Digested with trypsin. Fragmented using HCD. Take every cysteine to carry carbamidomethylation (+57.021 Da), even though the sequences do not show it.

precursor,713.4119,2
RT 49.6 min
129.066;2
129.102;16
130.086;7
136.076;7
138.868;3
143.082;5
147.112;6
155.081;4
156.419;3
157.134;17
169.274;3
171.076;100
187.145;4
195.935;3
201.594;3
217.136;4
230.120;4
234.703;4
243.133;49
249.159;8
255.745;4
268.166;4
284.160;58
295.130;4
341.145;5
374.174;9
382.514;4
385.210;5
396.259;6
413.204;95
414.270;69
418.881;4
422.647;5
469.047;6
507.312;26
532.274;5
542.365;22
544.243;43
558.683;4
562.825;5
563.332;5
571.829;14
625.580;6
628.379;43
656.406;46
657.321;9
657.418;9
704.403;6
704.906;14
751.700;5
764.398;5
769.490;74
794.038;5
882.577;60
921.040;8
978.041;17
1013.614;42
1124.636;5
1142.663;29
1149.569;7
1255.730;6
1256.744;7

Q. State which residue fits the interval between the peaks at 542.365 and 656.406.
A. The residue mass of asparagine (N) is 114.043, which matches the gap of 114.041.

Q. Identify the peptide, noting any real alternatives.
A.
1. (ac)-QLEMILNKPGLK (prob. 0.99)

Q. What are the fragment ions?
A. y1 = 147.112; y4 = 414.270; y5 = 542.365; y6 = 656.406; y7 = 769.490; y8 = 882.577; y9 = 1013.614; y9++ = 507.312; y10 = 1142.663; y10++ = 571.829; y11 = 1255.730; y11++ = 628.379; b1 = 171.076; b2 = 284.160; b3 = 413.204; b4 = 544.243; b5 = 657.321; y1-H2O = 129.102; y1-NH3 = 130.086; y4-H2O = 396.259; y10-H2O = 1124.636; y10-H2O++ = 562.825; a1 = 143.082; a3 = 385.210; precursor-H2O++ = 704.403; internal PG = 155.081; internal LE = 243.133; internal PGL = 268.166; internal LEM = 374.174; y10-H2O++ isotope = 563.332; y11 isotope = 1256.744

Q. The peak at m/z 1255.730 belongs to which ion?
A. Ion: y11. m/z: 1255.730. Corresponds to the last 11 residues (LEMILNKPGLK), charge 1+.